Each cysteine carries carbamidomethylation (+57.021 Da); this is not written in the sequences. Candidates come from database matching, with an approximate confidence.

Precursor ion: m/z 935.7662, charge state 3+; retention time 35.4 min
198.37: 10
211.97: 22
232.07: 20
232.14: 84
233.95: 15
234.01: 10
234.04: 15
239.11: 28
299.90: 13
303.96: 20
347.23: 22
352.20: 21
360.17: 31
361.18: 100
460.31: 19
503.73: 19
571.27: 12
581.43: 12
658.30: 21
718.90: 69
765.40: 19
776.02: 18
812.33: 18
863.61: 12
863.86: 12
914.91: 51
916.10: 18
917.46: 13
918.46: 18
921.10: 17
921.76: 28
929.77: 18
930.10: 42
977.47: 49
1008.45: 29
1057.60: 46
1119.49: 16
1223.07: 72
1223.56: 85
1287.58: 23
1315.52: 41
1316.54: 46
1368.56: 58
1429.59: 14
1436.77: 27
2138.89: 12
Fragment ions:
m/z 232.14: y2 +GR
m/z 361.18: y3 +E
m/z 360.17: y6 2+ +RSD
m/z 503.73: y9 2+ +SAE
m/z 914.91: y16 2+
m/z 239.11: b2 +TH
m/z 352.20: b3 +I
m/z 765.40: b6 +EQR
m/z 977.47: b8 +PD
m/z 1287.58: b22 2+
m/z 1119.49: b9-H2O
m/z 929.77: precursor-H2O 3+
m/z 930.10: precursor-NH3 3+
Peptide call: THIEQRPDCSSFVIESAERSDEGR (0.90)
PTMs: only the fixed ones
Molecular formula: C114H181N37O44S
Monoisotopic mass: 2804.2784 Da
Mass error: -0.6 ppm
Intensity explained: 37%
Backbone bonds with an ion: 8 of 23
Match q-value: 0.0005
Protein match: Myosin-binding protein C, fast-type (Mybpc2, Q5XKE0)
Position in protein: 587-610
Organism: Mus musculus
Precursor neutral mass: 2804.277 Da
Order taken from the database: T1-H2, E4-R6, P7-D8, C9-E15, S16-E18, R19-D21, G23-R24

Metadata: The specimen is from Mus musculus. Proteins were proteolysed with trypsin. For these measurements the instrument was Q Exactive HF and fragmentation was done by HCD.